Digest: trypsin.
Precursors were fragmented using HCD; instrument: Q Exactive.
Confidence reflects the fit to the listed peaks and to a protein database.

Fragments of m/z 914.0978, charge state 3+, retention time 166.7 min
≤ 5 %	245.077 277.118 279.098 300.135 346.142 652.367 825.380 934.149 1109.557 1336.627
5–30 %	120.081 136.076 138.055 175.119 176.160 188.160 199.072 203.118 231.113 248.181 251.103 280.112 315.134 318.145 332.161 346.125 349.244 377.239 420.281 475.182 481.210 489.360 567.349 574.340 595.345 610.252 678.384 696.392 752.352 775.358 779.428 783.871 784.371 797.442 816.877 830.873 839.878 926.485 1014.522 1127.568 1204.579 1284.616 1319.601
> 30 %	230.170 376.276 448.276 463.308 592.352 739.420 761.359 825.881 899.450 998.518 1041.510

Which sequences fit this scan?
1) [+229.1629]-FAFTTEDYDM[+15.9949]FEVC[+57.0215]FESK[+229.1629] [fairly high]

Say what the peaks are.
- 230.170: cleaved tag
- 1041.510: b7+
- 463.308: y2+
- 998.518: y6+
- 899.450: y5+
- 739.420: y4+
- 376.276: y1+
- 592.352: y3+
- 448.276: b2+
- 136.076: immonium Y
- 595.345: b3+
- 377.239: b1+
- 696.392: b4+
- 120.081: immonium F
- 797.442: b5+
- 926.485: b6+
- 1319.601: b9+
- 1204.579: b8+
- 349.244: a1+
- 1127.568: y7+
- 779.428: b5-H2O+
- 574.340: y3-H2O+
- 678.384: b4-H2O+
- 567.349: a3+
- 346.125: internal-TED
- 251.103: internal-DY-CO
- 420.281: a2+
- 1109.557: y7-H2O+
- 245.077: internal-ED
- 277.118: internal-FE
- 279.098: internal-DY

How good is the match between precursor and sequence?
Compared with the calculated m/z (914.0903), the error amounts to +8.2 ppm.